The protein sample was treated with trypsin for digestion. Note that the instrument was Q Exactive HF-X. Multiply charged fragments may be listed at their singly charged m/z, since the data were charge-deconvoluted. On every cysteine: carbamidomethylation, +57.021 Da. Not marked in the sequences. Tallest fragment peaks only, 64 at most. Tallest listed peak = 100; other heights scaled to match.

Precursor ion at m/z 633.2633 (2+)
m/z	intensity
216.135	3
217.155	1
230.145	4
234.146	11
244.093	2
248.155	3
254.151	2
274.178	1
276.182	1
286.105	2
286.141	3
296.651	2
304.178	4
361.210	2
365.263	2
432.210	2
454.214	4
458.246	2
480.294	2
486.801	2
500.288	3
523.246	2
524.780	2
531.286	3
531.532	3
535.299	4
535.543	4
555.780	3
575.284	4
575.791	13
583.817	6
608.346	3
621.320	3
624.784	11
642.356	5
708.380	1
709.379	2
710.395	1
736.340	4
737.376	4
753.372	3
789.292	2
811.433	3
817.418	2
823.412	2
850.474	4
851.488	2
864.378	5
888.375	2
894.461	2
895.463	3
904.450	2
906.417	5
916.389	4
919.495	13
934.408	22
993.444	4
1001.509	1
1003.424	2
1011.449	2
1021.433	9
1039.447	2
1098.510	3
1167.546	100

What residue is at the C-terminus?
That is lysine (K).

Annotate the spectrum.
mz,ion
234.146,y2
304.178,b2
458.246,b4
621.320,b5
736.340,b6
216.135,y2-18
432.210,y4-98
864.378,y8-98
1011.449,y9-98
934.408,b8-98
1021.433,b9-98
276.182,a2

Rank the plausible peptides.
RFPGYDS(ph)ESK
How sure: 0.98